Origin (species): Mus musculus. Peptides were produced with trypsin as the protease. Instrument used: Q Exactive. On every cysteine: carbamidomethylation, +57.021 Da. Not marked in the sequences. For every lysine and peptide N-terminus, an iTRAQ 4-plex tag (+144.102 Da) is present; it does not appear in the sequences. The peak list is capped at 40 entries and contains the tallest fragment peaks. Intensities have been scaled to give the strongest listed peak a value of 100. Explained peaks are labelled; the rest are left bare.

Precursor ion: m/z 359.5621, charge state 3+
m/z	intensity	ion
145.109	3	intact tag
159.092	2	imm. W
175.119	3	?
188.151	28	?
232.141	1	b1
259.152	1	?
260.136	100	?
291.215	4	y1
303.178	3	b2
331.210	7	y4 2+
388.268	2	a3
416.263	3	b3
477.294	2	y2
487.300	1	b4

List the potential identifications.
SAIALWK, 99%

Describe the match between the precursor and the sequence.
With a calculated m/z of 359.5617, the error comes to +1.0 ppm.